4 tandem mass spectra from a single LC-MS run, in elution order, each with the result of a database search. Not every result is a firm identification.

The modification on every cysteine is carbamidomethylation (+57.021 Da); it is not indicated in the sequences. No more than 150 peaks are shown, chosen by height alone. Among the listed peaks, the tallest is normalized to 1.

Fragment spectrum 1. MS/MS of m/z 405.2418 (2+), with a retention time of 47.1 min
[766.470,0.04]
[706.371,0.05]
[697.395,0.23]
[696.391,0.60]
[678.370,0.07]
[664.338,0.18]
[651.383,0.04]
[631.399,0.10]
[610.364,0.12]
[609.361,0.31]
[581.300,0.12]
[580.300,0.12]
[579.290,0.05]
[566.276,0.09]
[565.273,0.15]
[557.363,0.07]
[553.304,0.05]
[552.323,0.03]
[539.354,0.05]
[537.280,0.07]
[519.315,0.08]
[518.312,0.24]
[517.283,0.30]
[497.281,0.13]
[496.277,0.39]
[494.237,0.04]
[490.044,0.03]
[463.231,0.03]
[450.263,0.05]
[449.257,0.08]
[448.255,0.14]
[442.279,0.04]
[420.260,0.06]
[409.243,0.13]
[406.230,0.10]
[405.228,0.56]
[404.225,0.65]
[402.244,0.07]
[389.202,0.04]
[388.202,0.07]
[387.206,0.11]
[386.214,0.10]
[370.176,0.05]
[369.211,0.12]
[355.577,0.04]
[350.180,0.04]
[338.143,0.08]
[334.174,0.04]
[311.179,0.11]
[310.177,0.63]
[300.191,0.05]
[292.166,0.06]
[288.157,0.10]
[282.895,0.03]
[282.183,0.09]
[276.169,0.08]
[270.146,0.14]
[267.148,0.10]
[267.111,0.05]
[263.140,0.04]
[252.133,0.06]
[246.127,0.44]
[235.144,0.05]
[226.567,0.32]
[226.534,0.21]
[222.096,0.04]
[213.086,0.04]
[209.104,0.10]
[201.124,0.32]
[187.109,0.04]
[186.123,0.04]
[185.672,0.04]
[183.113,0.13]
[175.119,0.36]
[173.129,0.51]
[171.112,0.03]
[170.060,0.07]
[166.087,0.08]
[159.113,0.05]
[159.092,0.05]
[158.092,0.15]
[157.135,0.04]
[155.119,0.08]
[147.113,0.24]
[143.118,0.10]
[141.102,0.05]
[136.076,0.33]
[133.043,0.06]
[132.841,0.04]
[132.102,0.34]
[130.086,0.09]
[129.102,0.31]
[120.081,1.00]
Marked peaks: 147.113 is y1; 310.177 is y2; 409.243 is y3; 496.277 is y4; 609.361 is y5; 696.391 is y6; 201.124 is b2; 129.102 is y1-H2O; 130.086 is y1-NH3; 292.166 is y2-H2O; 183.113 is b2-H2O; 173.129 is a2; 270.146 is internal SIS-H2O; 282.183 is internal ISV-H2O; 288.157 is internal SIS; 300.191 is internal ISV; 136.076 is Y immonium; 311.179 is y2 isotope; 497.281 is y4 isotope; 610.364 is y5 isotope; 697.395 is y6 isotope
Rank 1: LSISVYK - good
Modified residues: none
Calculated mass: 808.4695 Da
Cleavages seen: 6 of 6
Protein match: GLUG domain-containing protein (CBS1_07545, A0ABX5QT97)
Organism: Fervidobacterium changbaicum

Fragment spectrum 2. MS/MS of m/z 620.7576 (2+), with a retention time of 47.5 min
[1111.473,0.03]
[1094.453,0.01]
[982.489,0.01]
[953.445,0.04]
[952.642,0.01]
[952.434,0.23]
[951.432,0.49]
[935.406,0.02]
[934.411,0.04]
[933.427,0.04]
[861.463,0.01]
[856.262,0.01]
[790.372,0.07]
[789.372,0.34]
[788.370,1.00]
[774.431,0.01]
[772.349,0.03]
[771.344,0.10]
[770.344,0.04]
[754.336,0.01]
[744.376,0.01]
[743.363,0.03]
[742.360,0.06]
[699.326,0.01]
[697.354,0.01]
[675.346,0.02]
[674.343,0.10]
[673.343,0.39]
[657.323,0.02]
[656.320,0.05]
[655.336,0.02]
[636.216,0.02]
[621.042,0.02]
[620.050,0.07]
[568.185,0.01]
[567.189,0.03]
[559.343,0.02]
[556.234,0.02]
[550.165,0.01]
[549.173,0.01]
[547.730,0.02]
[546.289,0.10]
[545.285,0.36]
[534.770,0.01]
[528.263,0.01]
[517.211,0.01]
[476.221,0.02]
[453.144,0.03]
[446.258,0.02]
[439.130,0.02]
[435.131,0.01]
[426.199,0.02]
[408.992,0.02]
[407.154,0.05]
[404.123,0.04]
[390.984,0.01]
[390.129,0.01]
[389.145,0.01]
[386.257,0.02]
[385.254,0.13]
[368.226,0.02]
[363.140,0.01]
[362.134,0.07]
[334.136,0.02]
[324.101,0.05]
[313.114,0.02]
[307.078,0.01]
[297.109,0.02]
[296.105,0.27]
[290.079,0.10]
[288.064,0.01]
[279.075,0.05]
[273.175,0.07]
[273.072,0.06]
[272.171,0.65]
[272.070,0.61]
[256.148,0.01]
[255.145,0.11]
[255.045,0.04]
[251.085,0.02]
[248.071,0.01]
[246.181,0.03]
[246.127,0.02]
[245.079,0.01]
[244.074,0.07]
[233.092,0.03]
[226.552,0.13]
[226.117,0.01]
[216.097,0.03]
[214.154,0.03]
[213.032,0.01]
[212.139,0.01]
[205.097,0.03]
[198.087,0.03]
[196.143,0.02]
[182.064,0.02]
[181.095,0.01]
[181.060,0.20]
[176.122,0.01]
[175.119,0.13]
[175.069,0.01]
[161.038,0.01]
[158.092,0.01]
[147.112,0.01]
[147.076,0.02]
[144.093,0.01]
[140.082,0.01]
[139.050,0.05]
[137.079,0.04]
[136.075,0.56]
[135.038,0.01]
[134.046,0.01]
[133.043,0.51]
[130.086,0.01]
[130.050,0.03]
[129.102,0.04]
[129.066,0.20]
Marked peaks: -
Rank 1: none found

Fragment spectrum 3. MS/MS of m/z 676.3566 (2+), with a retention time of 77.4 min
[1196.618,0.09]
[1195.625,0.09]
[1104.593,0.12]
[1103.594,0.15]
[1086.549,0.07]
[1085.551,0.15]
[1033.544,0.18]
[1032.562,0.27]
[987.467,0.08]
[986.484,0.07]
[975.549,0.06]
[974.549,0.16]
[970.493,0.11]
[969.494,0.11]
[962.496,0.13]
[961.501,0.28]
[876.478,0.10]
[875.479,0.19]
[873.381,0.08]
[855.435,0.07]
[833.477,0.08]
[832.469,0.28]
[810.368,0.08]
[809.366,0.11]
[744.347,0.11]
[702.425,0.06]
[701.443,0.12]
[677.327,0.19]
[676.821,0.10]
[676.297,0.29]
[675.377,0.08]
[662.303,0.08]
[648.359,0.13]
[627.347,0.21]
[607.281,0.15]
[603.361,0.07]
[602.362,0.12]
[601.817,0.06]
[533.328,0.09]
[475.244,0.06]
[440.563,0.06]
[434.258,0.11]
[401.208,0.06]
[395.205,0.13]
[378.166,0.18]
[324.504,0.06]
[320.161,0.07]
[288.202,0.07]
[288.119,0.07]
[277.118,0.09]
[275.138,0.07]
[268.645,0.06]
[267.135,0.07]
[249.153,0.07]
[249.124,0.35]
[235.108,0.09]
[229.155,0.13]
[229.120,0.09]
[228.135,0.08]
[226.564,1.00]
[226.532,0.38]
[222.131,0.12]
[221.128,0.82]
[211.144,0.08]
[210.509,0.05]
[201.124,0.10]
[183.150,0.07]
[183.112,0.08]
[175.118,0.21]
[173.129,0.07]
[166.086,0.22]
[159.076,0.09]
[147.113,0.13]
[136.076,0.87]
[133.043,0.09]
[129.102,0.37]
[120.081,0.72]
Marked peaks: -
Rank 1: unidentified

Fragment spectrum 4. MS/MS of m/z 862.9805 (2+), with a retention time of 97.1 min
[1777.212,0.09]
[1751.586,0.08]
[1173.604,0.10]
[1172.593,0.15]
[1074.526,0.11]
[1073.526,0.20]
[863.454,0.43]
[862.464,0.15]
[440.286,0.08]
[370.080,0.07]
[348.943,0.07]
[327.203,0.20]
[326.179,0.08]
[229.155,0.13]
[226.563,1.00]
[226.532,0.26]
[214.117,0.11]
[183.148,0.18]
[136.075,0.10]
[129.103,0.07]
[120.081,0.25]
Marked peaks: 1073.526 is y10; 1172.593 is y11; 214.117 is b2; 327.203 is b3; 440.286 is b4; 1074.526 is y10 isotope; 1173.604 is y11 isotope
Rank 1: NVILLVGEDALGNIER - good
Modified residues: none
Calculated mass: 1723.9468 Da
Cleavages seen: 5 of 15
Protein match: Probable nicotinate-nucleotide adenylyltransferase (nadD, A0ABX5QTW9)
Organism: Fervidobacterium changbaicum

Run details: Taxonomy: Fervidobacterium changbaicum. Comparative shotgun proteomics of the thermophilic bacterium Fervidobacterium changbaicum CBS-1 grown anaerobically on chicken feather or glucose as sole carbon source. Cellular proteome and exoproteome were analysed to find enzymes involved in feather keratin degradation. The sample: strain: CBS-1; genome: CP026721. The peptides result from digestion with trypsin. Instrument = Orbitrap Exploris 480.